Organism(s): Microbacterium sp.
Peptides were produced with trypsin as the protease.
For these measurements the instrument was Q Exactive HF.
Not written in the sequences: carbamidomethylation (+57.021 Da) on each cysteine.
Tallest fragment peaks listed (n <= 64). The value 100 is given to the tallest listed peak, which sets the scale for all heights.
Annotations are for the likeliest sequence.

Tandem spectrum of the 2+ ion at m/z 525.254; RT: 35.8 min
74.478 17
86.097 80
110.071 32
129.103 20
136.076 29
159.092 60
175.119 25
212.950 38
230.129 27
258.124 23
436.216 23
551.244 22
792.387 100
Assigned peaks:
- 86.097: Imm-L/I
- 159.092: Imm-W
- 175.119: y1
- 230.129: a2
- 258.124: b2
- 436.216: y4
- 551.244: y5
- 792.387: y8
Leading candidate: WAGAIDSSSR (90%)
PTMs: none; Elemental formula: C44H68N14O16; Theoretical neutral mass: 1048.4938 Da; Matched intensity: 73%; Cleavages seen: 4 of 9; Neutral mass: 1048.493 Da; Stretches of unproven order: W1-A2, G3-I5